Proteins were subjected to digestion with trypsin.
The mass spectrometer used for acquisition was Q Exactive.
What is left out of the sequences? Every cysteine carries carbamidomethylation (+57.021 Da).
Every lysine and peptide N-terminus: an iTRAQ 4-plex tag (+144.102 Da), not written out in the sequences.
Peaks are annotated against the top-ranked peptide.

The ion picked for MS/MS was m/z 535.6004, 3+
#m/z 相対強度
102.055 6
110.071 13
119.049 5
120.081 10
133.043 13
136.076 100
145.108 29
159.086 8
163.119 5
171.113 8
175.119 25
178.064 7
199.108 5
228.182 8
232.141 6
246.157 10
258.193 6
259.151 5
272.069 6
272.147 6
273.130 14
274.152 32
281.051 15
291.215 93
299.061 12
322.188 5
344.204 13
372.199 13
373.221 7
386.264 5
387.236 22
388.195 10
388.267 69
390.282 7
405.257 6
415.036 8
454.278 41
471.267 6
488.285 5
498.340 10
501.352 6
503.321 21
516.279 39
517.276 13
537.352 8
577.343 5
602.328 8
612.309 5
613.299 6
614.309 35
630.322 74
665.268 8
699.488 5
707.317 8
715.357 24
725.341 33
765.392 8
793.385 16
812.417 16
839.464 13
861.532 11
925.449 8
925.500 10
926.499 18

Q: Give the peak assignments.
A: 102.055 E immonium, 133.043 C(cam) immonium, 136.076 Y immonium, 145.108 intact tag, 171.113 int. PT-CO, 199.108 int. PT, 246.157 a1, 274.152 b1, 291.215 y1, 387.236 b2, 454.278 y2, 488.285 a3, 516.279 b3, 602.328 a4, 612.309 b4-H2O, 613.299 b4-NH3, 614.309 y3, 630.322 b4, 715.357 y4, 765.392 a5, 793.385 b5, 812.417 y5

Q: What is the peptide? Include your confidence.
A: EIENYPTCYK, high

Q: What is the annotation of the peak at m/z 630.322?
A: The peak at m/z 630.322 is b4: the first 4 residues (EIEN), charge 1+.

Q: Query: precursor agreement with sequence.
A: Referenced to the computed m/z of 535.6005, the error is -0.1 ppm.